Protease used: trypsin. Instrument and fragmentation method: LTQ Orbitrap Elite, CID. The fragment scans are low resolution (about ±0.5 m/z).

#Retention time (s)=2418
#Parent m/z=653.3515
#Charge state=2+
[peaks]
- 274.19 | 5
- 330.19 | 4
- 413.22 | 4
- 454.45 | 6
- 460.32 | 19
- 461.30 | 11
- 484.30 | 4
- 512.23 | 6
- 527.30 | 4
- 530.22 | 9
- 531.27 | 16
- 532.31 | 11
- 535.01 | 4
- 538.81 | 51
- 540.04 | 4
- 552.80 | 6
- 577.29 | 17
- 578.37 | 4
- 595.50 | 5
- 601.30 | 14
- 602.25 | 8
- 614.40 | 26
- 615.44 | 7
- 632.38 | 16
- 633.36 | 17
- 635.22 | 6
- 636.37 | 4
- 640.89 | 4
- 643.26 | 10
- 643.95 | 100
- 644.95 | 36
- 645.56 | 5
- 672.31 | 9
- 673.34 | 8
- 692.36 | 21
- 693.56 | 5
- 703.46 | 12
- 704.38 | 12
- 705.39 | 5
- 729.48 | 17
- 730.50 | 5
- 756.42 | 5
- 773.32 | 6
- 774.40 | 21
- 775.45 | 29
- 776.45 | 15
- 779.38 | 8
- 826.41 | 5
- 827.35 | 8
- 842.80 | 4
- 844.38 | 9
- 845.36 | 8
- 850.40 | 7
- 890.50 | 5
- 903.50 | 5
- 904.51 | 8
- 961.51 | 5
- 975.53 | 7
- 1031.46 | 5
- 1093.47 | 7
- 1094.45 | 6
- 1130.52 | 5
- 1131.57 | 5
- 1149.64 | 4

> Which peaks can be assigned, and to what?
614.40 is y6; 729.48 is y7 +D; 844.38 is y8 +D; 1149.64 is y11 +AAY; 577.29 is b5; 692.36 is b6 +D; 890.50 is b8 +VV; 961.51 is b9 +A; 826.41 is y8-18; 827.35 is y8-17; 773.32 is b7-18; 774.40 is b7-17; 643.95 is precursor-18^2; 578.37 is b5 iso1; 615.44 is y6 iso1; 730.50 is y7 iso1

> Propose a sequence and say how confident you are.
RAAYDDVVALGR
Assignment confidence: confident
Competing matches: none close

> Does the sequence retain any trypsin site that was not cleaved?
Cleavage was missed after R1, for a total of 1.

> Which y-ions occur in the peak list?
y6, y7, y8 and y11.

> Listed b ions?
b5, b6, b8 and b9.